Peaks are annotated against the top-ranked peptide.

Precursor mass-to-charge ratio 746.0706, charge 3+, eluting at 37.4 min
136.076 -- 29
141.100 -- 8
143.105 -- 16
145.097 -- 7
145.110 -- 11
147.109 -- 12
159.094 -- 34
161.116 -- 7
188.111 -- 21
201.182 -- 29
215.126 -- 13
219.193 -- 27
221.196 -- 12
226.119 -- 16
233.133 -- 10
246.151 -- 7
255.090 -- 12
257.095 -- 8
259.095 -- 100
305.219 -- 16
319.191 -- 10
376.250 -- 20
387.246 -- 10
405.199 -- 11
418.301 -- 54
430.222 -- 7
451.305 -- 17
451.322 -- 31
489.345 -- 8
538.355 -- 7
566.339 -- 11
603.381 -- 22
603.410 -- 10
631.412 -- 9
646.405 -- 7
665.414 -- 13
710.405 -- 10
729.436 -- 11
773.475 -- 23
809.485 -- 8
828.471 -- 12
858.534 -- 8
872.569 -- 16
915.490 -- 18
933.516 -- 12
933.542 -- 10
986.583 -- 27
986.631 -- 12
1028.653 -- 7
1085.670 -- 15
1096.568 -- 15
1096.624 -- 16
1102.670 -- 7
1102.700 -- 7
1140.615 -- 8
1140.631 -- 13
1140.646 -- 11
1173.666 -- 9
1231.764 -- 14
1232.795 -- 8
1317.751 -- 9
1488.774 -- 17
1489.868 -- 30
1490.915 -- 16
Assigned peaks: y1 451.322; y2 566.339; y3 665.414; y4 828.471; y7 1140.615; b1 418.301; b5 933.516; b6 1096.568; b4-H2O 729.436; b5-H2O 915.490; Imm-Y 136.076; Imm-W 159.094
Candidate: [+304.2054]-LPMTWYPQSYVDK[+304.2054] [0.99]
Calculated mass: 2235.1859 Da
Cleavages seen: 7 of 12
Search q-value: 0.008
Precursor neutral mass: 2235.190 Da

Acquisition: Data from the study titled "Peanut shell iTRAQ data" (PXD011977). Sample origin: Arachis hypogaea. The sample: run type: fraction series; material: shell; extract: high-pH reversed-phase peptide fraction; itraq channels: mixed treatment conditions. Cleavage enzyme: trypsin. The measurements were made on TripleTOF 5600.